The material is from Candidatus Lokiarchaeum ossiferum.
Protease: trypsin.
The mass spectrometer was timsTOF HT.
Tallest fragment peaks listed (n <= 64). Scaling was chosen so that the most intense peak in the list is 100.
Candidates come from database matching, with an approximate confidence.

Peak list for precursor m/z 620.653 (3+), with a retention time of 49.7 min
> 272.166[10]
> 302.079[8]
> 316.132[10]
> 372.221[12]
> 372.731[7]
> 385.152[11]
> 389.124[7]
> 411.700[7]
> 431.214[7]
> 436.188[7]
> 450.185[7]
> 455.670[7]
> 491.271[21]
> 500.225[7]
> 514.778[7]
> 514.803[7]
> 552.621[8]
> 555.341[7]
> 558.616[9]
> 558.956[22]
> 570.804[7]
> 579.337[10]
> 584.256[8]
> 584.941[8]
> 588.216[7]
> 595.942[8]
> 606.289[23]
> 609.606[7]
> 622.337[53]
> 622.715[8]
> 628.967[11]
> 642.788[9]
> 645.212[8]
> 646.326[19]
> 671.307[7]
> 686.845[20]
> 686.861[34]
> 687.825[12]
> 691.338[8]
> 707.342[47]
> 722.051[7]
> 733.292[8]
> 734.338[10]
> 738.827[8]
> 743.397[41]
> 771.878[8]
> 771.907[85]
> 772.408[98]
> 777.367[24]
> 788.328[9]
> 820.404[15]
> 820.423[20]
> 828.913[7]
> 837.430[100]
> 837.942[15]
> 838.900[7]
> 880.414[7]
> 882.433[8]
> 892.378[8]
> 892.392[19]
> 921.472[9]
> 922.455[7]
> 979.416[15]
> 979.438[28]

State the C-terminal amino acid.
Arginine [R].

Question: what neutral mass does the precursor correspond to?
Computed: 1858.937 Da. Method: (m/z − 1.00728) × 3.

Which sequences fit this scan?
SVMGLESQIGDCIVRPR
ID confidence: confident, 99%

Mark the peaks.
272.17  y2
372.22  y6^2
514.78  y9^2
622.34  y11^2
686.86  y12^2
743.40  y13^2
771.91  y14^2
837.43  y15^2
828.91  y15-NH3^2
772.41  y14^2+i

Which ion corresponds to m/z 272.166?
The annotation at m/z 272.166 is y2, which stands for the last 2 residues (PR), charge 1+.

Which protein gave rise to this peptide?
FAD-binding PCMH-type domain-containing protein (NEF87_004856, A0ABY6I174), residues 37 to 53.

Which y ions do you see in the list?
y2, y6, y9, y11, y12, y13, y14 and y15.

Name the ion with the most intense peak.
The identity of the m/z 837.430 peak is y15^2: the last 15 residues (MGLESQIGDCIVRPR), charge 2+.